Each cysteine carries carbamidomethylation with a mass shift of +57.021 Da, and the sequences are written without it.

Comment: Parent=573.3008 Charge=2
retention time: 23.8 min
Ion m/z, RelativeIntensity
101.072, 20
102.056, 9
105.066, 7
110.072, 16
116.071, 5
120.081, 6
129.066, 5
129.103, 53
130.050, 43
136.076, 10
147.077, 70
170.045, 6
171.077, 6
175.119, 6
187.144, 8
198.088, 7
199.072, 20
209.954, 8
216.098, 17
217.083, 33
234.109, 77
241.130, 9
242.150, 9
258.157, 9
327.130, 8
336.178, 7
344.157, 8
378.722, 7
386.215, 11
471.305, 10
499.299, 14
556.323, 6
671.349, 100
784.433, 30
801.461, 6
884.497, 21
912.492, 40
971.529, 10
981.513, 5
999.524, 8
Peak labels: 101.072 -> imm. Q | 129.066 -> y1-H2O+ | 130.050 -> y1-NH3+ | 147.077 -> y1+ | 216.098 -> y2-H2O+ | 217.083 -> y2-NH3+ | 234.109 -> y2+ | 241.130 -> b2-NH3+ | 242.150 -> internal-QI | 258.157 -> b2+ | 336.178 -> b6++ | 344.157 -> y3-H2O+ | 386.215 -> b3+ | 471.305 -> a4+ | 499.299 -> b4+ | 556.323 -> b5+ | 671.349 -> b6+ | 784.433 -> b7+ | 884.497 -> a8+ | 912.492 -> b8+ | 971.529 -> a9+ | 981.513 -> b9-H2O+ | 999.524 -> b9+
Peptide call: TRQIGDLQSQ - 0.99
Molecular formula: C46H80N16O18; Calculated mass: 1144.5836 Da; Share of listed intensity explained: 75%; Cleavages seen: 8 of 9; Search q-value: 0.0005; Precursor neutral mass: 1144.587 Da; Specificity: one end was not made by the enzyme

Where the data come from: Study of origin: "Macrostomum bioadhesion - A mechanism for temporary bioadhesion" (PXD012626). The sample under study is from Macrostomum lignano. Sample conditions: strain: DV1; material: tail tissue; extract: deglycosylated. The proteins had been digested by Lys-N. Tandem mass spectra were obtained on Q Exactive by means of HCD fragmentation.